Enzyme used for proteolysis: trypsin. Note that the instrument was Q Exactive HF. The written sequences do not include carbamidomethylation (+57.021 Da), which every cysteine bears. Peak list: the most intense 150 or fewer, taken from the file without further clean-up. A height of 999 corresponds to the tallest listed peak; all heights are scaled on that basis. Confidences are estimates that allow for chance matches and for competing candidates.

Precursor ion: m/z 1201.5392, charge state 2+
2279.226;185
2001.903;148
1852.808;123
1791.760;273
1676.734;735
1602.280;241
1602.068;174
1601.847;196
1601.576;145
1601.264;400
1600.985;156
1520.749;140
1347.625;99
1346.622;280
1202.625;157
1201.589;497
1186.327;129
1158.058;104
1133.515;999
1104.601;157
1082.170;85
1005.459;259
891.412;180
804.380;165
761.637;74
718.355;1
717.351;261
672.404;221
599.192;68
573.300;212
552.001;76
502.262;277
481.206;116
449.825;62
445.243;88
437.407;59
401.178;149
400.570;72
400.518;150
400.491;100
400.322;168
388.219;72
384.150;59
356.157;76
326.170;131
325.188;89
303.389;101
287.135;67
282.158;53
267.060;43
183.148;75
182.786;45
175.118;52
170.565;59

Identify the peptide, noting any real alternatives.
TGQNPIDGGTN(deam)GGVGANSSGSAGGGPSK
ID confidence: 0.95

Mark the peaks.
388.219 [y4]; 445.243 [y5]; 502.262 [y6]; 573.300 [y7]; 717.351 [y9]; 804.380 [y10]; 891.412 [y11]; 1005.459 [y12]; 1133.515 [y14]; 1346.622 [y17]; 1676.734 [y21]; 1791.760 [y22]; 2001.903 [y24]; 287.135 [b3]; 401.178 [b4]; 384.150 [b4-NH3]; 481.206 [b5-NH3]; 325.188 [internal NPI]; 326.170 [internal PID]; 718.355 [y9 M+1]; 1347.625 [y17 M+1]

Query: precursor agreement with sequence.
m/z calculated: 1201.5444. Resulting error: -4.3 ppm.

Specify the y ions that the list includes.
y4, y5, y6, y7, y9, y10, y11, y12, y14, y17, y21, y22 and y24.

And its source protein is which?
DUF4139 domain-containing protein (A0A5K4ENJ7), residues 258 to 285; number of other genes with the same peptide: 6.